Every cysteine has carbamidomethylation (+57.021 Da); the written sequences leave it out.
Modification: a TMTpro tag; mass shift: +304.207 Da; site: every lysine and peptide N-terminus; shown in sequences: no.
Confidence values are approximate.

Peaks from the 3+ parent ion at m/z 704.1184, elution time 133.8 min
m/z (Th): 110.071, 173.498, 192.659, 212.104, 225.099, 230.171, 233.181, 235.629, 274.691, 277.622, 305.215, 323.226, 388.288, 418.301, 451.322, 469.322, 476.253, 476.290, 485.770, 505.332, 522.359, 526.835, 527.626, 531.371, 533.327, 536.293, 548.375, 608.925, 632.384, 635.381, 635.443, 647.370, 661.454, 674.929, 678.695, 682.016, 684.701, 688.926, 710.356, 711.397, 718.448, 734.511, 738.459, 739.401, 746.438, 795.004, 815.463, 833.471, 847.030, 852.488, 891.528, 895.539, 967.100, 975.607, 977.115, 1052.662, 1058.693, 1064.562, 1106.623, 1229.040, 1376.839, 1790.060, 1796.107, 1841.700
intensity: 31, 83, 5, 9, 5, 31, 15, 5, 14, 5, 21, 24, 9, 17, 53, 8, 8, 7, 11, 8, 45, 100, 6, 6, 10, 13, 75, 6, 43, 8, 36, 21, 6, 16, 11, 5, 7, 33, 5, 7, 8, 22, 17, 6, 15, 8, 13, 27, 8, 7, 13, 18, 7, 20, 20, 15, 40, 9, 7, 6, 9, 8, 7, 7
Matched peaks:
mz,ion
451.322,y(1)
522.359,y(2)
635.443,y(3)
734.511,y(4)
1058.693,y(7)
847.030,y(10) 2+
418.301,b(1)
505.332,b(2)
469.322,b(3) 2+
1052.662,b(4)
526.835,b(4) 2+
632.384,b(6) 2+
1376.839,b(7)
688.926,b(7) 2+
738.459,b(8) 2+
795.004,b(9) 2+
212.104,int PN
305.215,tag ion
ID: LSKDPNIVIAK
Estimated confidence: very high
Molecular formula: C78[13C]21H171N17[15N]6O25
Calculated mass: 2109.3343 Da
Precursor error: -0.4 ppm
Matched intensity: 43%
Backbone bonds with an ion: 9 of 10
Source protein: Protein disulfide-isomerase A3 (Pdia3, P27773)
Precursor neutral mass: 2109.333 Da
Order not fixed by the main ion series: P5-N6

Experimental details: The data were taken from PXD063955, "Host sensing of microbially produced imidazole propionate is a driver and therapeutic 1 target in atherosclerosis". Source species: Mus musculus. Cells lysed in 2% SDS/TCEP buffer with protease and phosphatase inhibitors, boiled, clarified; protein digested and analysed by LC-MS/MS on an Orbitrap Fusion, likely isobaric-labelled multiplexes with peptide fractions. Cleaved with trypsin. Acquisition details: instrument Orbitrap Fusion, fragmentation HCD.